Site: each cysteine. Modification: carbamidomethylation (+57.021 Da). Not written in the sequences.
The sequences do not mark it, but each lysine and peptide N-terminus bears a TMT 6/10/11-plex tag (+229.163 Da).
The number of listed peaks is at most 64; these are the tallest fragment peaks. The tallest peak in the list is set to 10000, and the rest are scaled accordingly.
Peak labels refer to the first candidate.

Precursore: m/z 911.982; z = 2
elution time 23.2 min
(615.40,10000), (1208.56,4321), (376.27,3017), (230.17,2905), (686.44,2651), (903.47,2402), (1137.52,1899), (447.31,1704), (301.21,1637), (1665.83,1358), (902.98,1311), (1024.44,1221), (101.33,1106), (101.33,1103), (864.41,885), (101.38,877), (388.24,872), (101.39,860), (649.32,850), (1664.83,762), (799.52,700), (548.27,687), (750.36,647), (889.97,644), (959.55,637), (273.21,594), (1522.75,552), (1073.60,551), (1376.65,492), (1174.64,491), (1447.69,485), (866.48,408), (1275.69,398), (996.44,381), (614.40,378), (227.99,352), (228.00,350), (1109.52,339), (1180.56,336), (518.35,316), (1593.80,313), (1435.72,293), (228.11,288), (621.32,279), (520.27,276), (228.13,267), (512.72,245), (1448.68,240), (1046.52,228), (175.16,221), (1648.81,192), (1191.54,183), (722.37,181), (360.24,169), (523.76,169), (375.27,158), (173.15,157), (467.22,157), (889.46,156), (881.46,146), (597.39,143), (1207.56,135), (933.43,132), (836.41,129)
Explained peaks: y(1) = 376.27, y(2) = 447.31, y(3) = 518.35, y(4) = 615.40, y(5) = 686.44, y(6) = 799.52, y(7) = 959.55, y(8) = 1073.60, y(9) = 1174.64, y(10) = 1275.69, y(11) = 1435.72, y(12) = 1522.75, b(1) = 301.21, b(2) = 388.24, b(3) = 548.27, b(4) = 649.32, b(5) = 750.36, b(6) = 864.41, b(7) = 1024.44, b(8) = 1137.52, b(9) = 1208.56, b(11) = 1376.65, b(12) = 1447.69, y(4)-H2O = 597.39, b(9)-NH3 = 1191.54, a(1) = 273.21, a(2) = 360.24, a(3) = 520.27, a(4) = 621.32, a(5) = 722.37, a(6) = 836.41, a(7) = 996.44, a(8) = 1109.52, a(9) = 1180.56, parent-H2O²⁺ = 902.98, parent-NH3²⁺ = 903.47, tag ion = 230.17
Plausible peptides:
1. ASCTTNCLAPAAK (confidence 99%)
Modifications: only the fixed ones | Backbone bonds with an ion: 12 of 12 | Protein: Glyceraldehyde-3-phosphate dehydrogenase (gap, A0A6P1ZJK8) | Protein positions: 153-165 | Species: Oceanidesulfovibrio marinus | Stretches of unproven order: none

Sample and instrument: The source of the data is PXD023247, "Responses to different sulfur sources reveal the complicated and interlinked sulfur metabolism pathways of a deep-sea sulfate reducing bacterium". organism=Oceanidesulfovibrio marinus. Conditions of this sample: run type: fraction series; strain: CS1; material: cells. Protein digestion was performed with trypsin. Fragmentation: HCD; instrument: Q Exactive Plus.